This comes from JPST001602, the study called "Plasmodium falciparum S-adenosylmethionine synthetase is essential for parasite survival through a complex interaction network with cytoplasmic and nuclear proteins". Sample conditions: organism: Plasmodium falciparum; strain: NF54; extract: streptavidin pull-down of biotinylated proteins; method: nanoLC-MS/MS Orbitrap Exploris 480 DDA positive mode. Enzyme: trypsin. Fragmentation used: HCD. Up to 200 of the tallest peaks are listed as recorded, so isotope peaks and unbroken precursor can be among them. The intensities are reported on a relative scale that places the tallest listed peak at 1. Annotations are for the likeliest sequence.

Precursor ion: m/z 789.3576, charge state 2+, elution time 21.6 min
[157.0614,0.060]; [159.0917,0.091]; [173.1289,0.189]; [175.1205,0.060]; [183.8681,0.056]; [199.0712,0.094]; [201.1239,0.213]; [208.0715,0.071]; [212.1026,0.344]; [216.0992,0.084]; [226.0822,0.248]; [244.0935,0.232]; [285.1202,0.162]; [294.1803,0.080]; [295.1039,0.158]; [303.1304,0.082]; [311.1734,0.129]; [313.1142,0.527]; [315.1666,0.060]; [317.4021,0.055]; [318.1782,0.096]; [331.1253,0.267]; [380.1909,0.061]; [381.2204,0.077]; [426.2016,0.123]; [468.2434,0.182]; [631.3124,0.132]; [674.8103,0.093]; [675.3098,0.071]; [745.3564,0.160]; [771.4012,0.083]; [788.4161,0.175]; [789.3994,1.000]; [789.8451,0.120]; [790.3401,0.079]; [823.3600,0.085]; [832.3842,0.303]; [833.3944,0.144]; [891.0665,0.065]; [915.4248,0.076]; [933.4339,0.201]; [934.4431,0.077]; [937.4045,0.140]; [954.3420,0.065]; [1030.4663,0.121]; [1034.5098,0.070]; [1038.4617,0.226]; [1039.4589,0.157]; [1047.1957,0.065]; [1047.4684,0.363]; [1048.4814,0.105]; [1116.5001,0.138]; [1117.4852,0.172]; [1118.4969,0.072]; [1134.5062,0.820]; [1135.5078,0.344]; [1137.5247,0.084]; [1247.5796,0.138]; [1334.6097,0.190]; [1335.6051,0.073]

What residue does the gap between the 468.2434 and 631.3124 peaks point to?
The difference is 163.0690, which corresponds to tyrosine (Y), residue mass 163.0633.

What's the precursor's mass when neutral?
The m/z less the proton mass (1.00728), all multiplied by 2, is 1576.701 Da.

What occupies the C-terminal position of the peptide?
It is lysine (K).

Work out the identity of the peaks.
294.1803 y2, 381.2204 y3, 468.2434 y4, 631.3124 y5, 745.3564 y6, 832.3842 y7, 933.4339 y8, 1047.4684 y9, 1134.5062 y10, 1247.5796 y11, 1334.6097 y12, 244.0935 b2, 331.1253 b3, 915.4248 y8-18, 1030.4663 y9-17, 1116.5001 y10-18, 1117.4852 y10-17, 226.0822 b2-18, 313.1142 b3-18, 426.2016 b4-18, 216.0992 a2, 303.1304 a3, 173.1289 internal-SL-28, 201.1239 internal-SL, 315.1666 internal-NSL, 833.3944 y7 iso1, 934.4431 y8 iso1, 1118.4969 y10-17 iso1, 1135.5078 y10 iso1, 1335.6051 y12 iso1

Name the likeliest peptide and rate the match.
ENSLSNTSNYSSFK
Certainty: confident, 99%

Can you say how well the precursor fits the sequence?
Against the calculated m/z of 789.3575, the error is +0.1 ppm.